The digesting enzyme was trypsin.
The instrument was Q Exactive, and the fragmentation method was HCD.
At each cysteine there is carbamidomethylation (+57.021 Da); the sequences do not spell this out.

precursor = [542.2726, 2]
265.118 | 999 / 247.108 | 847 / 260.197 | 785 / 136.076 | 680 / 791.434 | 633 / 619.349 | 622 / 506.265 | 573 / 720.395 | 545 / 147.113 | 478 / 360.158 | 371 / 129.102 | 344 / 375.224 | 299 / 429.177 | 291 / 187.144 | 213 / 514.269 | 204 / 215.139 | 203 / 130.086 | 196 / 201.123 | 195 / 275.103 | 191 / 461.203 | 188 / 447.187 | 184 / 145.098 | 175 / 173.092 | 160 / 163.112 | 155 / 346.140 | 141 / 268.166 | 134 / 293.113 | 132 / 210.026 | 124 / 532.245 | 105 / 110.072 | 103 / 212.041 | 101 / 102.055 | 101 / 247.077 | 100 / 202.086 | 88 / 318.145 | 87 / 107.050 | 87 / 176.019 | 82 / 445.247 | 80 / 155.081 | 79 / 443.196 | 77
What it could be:
1. EYATLMDIK, probability 0.99
Chemical formula: C48H78N10O16S | Error: -1.1 ppm | Share of listed intensity explained: 74% | Bond coverage: 7 of 8 | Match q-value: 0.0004
Ions assigned: {"102.055": "a1", "129.102": "y1-18", "130.086": "y1-17", "136.076": "imm Y", "145.098": "int. AT-28", "147.113": "y1", "155.081": "int. AT-18", "173.092": "int. AT", "187.144": "int. TL-28", "215.139": "int. TL", "247.077": "int. MD", "260.197": "y2", "265.118": "a2", "275.103": "b2-18", "293.113": "b2", "346.140": "b3-18", "360.158": "int. LMD", "375.224": "y3", "447.187": "b4-18", "506.265": "y4", "619.349": "y5", "720.395": "y6", "791.434": "y7"}